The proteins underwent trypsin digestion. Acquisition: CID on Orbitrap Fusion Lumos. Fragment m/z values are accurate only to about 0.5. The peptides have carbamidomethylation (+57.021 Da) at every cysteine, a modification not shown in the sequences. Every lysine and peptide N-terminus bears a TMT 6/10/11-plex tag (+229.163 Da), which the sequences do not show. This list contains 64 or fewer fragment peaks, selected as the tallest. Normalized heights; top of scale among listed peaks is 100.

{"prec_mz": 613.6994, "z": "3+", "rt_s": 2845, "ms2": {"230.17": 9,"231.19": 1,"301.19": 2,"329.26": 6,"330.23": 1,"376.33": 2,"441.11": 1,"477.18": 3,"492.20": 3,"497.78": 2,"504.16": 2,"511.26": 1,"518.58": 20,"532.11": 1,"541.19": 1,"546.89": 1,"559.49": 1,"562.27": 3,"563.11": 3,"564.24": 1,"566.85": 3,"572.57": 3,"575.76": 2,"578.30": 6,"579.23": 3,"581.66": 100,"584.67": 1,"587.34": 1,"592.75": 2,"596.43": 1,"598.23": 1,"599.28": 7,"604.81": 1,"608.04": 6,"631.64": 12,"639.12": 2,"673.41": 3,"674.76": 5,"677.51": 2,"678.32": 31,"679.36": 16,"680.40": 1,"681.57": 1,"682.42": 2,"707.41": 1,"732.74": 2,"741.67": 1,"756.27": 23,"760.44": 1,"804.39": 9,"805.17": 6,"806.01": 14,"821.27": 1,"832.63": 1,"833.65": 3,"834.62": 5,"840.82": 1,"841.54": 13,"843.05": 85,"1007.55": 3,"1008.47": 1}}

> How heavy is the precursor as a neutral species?
It is 1838.076 Da, since (m/z − 1.00728) × 3 gives that value.

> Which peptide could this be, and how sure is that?
#1 VYADKPETTK	99%

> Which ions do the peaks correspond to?
m/z 581.66: y6 2+
m/z 678.32: b4
m/z 756.27: y9 2+
m/z 518.58: b5 2+
m/z 679.36: b4 M+1
m/z 631.64: b7 2+
m/z 804.39: y5
m/z 329.26: b1
m/z 578.30: y3
m/z 477.18: y2
m/z 579.23: y3 M+1
m/z 566.85: b6 2+
m/z 492.20: b2
m/z 301.19: a1

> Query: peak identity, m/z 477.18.
m/z 477.18 is assigned as y2, that is, the last 2 residues (TK), charge 1+.

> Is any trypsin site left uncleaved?
None present.

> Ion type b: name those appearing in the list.
b1, b2, b4, b5, b6 and b7.